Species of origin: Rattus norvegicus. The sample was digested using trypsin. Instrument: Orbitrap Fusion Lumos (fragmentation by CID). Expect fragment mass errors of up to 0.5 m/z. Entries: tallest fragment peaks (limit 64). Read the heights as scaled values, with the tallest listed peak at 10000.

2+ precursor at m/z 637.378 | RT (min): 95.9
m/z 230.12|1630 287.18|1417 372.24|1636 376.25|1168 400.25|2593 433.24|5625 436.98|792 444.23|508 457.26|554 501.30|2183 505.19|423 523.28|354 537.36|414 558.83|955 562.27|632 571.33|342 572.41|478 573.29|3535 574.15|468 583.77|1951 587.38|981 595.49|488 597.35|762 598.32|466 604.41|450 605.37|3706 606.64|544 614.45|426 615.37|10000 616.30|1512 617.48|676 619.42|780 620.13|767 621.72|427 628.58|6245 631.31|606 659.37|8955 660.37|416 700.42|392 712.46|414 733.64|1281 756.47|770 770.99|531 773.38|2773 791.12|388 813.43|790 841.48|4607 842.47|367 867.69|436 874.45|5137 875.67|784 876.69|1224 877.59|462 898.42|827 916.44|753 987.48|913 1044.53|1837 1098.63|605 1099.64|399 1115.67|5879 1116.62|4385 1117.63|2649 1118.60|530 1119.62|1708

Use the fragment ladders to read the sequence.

Precursor at m/z 637.378 and 2+, hence neutral mass 1272.741 Da.

y-ion series, C-terminus onward, starting at 19.018 (water plus a proton):
y1 376.25: +357.23 = K(+229.16)
y2 433.24: +56.99 = G
y3 562.27: +129.03 = E
y4 659.37: +97.10 = P
y5 773.38: +114.01 = N
y6 874.45: +101.07 = T
y7 987.48: +113.03 = L/I
Difference between MH+ and the last y ion: 286.27 = G with the terminal +229.16

b ladder (N-terminus first), start = proton (1.007):
b1 287.18: +286.17 = G with the terminal +229.16
b2 400.25: +113.07 = L/I
b3 501.30: +101.05 = T
b4 615.37: +114.07 = N
b5 712.46: +97.09 = P
b6 841.48: +129.02 = E
b7 898.42: +56.94 = G
Final b -> MH+ less water: 357.32 = K(+229.16)

Record: peptide [TMT6plex]-GITNPEGK[TMT6plex], matched; mass 1272.744 Da, calculated. The masses do not tell L from I, so that choice is not read from the ladders.

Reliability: confident, 99%
Labelled peaks:
376.25 → y1 +K[TMT6plex]
433.24 → y2 +G
562.27 → y3 +E
659.37 → y4 +P
773.38 → y5 +N
874.45 → y6 +T
987.48 → y7 +I
287.18 → b1 +[TMT6plex]-G
400.25 → b2 +I
501.30 → b3 +T
615.37 → b4 +N
712.46 → b5 +P
841.48 → b6 +E
898.42 → b7 +G
756.47 → y5-NH3
597.35 → b4-H2O
372.24 → a2
587.38 → a4
813.43 → a6
628.58 → precursor-H2O++
616.30 → b4 M+1
660.37 → y4 M+1
842.47 → b6 M+1